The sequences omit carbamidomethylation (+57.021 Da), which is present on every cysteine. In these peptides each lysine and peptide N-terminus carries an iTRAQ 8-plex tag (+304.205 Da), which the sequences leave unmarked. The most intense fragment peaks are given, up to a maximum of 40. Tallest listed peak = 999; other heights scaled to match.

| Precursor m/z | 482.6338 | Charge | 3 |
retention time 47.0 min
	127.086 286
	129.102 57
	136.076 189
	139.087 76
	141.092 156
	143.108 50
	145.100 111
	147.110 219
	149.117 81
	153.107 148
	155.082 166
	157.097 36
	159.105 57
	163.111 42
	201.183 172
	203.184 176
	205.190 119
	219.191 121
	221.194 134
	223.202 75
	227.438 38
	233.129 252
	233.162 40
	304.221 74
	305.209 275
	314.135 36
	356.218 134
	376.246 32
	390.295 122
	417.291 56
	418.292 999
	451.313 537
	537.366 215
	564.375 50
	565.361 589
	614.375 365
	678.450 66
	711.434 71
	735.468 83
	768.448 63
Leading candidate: LFLGPYK
Confidence in the match: 0.99
PTMs: only the fixed ones
Elemental formula: C57[13C]14H112N14[15N]2O15
Calculated monoisotopic mass: 1444.8903 Da
Mass error: -7.4 ppm
Share of listed intensity explained: 63%
Bonds covered: 6 of 6
Source protein: Protein O-GlcNAcase (OGA, A0A452EDH1)
Location: 291-297
Species: Capra hircus
Stretches of unproven order: none
Assigned peaks: internal GP-CO = 127.086, Imm-Y = 136.076, internal GP = 155.082, whole tag = 305.209, y3^2+ = 356.218, a1 = 390.295, b1 = 418.292, y1 = 451.313, a2 = 537.366, b2 = 565.361, y2 = 614.375, b3 = 678.450, y3 = 711.434, b4 = 735.468, y4 = 768.448

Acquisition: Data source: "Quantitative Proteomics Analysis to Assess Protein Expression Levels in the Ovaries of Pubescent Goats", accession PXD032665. Species: Capra hircus. Experimental condition: strain: Anhui white goat; material: ovary; itraq mix: prepubertal and pubertal ovaries. The peptides result from digestion with trypsin. What were the spectra measured on? Q Exactive HF.